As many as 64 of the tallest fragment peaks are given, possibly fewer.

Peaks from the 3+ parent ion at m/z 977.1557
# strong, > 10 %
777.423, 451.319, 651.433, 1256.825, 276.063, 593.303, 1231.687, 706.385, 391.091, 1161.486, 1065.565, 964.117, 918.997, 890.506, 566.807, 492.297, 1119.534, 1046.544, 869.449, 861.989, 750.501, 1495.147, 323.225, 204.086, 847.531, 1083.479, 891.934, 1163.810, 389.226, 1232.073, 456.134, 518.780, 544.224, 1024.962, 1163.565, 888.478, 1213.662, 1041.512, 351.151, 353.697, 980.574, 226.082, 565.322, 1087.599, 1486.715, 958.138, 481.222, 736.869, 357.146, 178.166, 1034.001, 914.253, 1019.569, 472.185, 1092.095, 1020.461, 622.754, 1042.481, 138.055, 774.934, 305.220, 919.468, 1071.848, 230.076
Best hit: (tmtpro)-C(cam)QLALQNVC(cam)DDVDNDDVSLK(tmtpro) (prob. 90%)
Modifications: a TMTpro tag on the N-terminus, carbamidomethylation on C1, carbamidomethylation on C9 and a TMTpro tag on K20 | Elemental formula: C109[13C]14H203N29[15N]4O44S2 | Calculated mass: 2928.4454 Da | Error: -0.1 ppm | Intensity explained: 32% | Bond coverage: 8 of 19 | Source protein: Alpha-ketoglutarate-dependent dioxygenase FTO (FTO, Q9C0B1) | Position in protein: 338-357 | Observed mass: 2928.445 Da
Matched peaks: 777.423 b4, 451.319 y1, 651.433 y3, 593.303 b2, 1231.687 b8, 706.385 b3, 391.091 int(C(cam)DD), 890.506 b5, 750.501 y4, 1213.662 b8-H2O

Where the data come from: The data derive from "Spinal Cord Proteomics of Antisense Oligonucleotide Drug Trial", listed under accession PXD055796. Sample organism: Homo sapiens. Experimental condition: run type: fraction series; material: spinal cord tissue; extract: high-pH reversed-phase peptide fraction; fraction: 60. Proteolysis was carried out with trypsin. Spectra were recorded on Orbitrap Astral using HCD fragmentation.